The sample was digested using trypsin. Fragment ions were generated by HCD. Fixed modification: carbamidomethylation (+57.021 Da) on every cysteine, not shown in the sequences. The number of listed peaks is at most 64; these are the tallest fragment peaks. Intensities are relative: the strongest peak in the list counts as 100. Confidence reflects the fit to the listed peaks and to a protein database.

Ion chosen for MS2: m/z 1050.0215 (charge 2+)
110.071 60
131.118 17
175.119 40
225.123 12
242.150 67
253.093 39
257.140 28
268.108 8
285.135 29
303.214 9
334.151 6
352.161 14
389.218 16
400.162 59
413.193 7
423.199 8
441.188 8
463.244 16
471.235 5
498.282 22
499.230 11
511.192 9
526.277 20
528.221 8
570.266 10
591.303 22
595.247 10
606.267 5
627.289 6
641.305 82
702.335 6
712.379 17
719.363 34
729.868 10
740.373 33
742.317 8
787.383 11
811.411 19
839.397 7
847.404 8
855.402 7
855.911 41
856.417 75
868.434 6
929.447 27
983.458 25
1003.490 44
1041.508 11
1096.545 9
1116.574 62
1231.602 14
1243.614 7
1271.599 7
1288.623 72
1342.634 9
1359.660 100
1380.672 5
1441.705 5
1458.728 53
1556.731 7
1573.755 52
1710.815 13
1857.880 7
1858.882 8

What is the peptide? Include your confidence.
LQFHDVAGDIFHQQCKR
Conf.: confident, 99%
Other candidates: nothing close

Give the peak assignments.
ion	m/z
H immonium	110.071
y1	175.119
b2-17	225.123
b2	242.150
HD internal	253.093
FH-28 internal	257.140
FH internal	285.135
y2	303.214
HDV internal	352.161
b3	389.218
FHD internal	400.162
QFH internal	413.193
HDVA internal	423.199
y3	463.244
a4	498.282
FHDV internal	499.230
b4	526.277
QFHD internal	528.221
y4	591.303
b5	641.305
y5-17	702.335
a6	712.379
y5	719.363
y12^2	729.868
b6	740.373
y13^2	787.383
b7	811.411
y6-17	839.397
y14-17^2	847.404
y14^2	855.911
y6	856.417
b8	868.434
y15^2	929.447
b9	983.458
y7	1003.490
precursor-17^2	1041.508
b10	1096.545
y8	1116.574
y9	1231.602
b11	1243.614
y10-17	1271.599
y10	1288.623
y11-17	1342.634
y11	1359.660
b12	1380.672
y12-17	1441.705
y12	1458.728
y13-17	1556.731
y13	1573.755
y14	1710.815
y15	1857.880
y15 iso1	1858.882

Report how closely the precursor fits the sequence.
With a calculated m/z of 1050.0156, the error comes to +5.6 ppm.

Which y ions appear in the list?
y1, y2, y3, y4, y5, y6, y7, y8, y9, y10, y11, y12, y13, y14 and y15.

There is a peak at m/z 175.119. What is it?
That peak, m/z 175.119, is y1: the last residue (R), charge 1+.

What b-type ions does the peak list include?
b2, b3, b4, b5, b6, b7, b8, b9, b10, b11 and b12.